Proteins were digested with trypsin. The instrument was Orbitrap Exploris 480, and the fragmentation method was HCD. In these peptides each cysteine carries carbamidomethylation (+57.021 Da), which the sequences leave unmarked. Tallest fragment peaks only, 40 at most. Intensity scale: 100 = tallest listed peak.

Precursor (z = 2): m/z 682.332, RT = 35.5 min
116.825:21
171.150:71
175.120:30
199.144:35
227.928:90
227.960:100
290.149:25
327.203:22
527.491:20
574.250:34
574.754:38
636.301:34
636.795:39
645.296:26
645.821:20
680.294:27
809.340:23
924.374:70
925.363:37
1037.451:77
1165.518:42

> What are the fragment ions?
175.120 (y1), 290.149 (y2), 680.294 (y5), 809.340 (y6), 924.374 (y7), 1037.451 (y8), 1165.518 (y9), 199.144 (b2), 327.203 (b3), 574.250 (y9-H2O++), 574.754 (y9-NH3++), 171.150 (a2)

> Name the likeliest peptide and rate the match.
VVQLDENFEDR (prob. 99%)

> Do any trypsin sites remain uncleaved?
Count: 0.